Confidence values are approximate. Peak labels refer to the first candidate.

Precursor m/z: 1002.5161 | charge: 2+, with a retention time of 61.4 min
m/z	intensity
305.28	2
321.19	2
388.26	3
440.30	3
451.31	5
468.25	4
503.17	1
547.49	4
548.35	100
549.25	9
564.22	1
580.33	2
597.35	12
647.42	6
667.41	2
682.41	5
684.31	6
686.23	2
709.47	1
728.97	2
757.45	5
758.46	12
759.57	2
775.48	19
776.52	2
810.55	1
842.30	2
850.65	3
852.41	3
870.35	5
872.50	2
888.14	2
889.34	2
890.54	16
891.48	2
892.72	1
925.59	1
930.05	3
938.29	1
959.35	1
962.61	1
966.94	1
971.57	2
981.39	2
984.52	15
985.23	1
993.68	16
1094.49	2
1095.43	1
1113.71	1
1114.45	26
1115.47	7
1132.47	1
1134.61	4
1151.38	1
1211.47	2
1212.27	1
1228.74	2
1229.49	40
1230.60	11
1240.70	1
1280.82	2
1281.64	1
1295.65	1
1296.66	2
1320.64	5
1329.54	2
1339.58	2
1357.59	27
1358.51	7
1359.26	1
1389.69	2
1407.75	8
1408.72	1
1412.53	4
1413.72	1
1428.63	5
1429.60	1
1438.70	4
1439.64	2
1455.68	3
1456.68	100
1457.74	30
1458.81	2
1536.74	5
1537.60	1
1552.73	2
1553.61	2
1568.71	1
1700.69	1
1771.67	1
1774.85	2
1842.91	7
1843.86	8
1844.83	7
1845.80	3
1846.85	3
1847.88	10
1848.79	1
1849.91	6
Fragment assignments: y1 = 451.31, y2 = 548.35, y3 = 647.42, y4 = 775.48, y5 = 890.54, y7 = 1134.61, y8 = 1320.64, y9 = 1407.75, b1 = 468.25, b2 = 597.35, b3 = 684.31, b4 = 870.35, b6 = 1114.45, b7 = 1229.49, b8 = 1357.59, b9 = 1456.68, y4-H2O = 757.45, y4-NH3 = 758.46, b4-H2O = 852.41, b5-H2O = 981.39, b7-H2O = 1211.47, b9-H2O = 1438.70, a1 = 440.30, a4 = 842.30, a9 = 1428.63, p-H2O²⁺ = 993.68, y2 M+1 = 549.25, y4-NH3 M+1 = 759.57, y4 M+1 = 776.52, y5 M+1 = 891.48, b6 M+1 = 1115.47, b7-H2O M+1 = 1212.27, b7 M+1 = 1230.60, b8 M+1 = 1358.51, y9 M+1 = 1408.72, b9 M+1 = 1457.74
Best match: (tmtpro)-YESWEDDQVPK(tmtpro) (99%)
Modifications: a TMTpro tag on the N-terminus and a TMTpro tag on K11
Monoisotopic mass: 2003.0133 Da
Precursor mass error: +2.2 ppm
Matched intensity: 76%
Bond coverage: 9 of 10
Protein: Lipopolysaccharide-responsive and beige-like anchor protein (LRBA, P50851)
Residues: 2288-2298
Neutral mass: 2003.018 Da
Order not shown by the fragments: E5-D6

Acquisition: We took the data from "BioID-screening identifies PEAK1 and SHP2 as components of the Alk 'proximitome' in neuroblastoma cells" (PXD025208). The sample was obtained from Homo sapiens. Proteolytic enzyme: trypsin. Which instrument and fragmentation? Orbitrap Fusion Lumos and CID. Fragment tolerance: 0.5 m/z.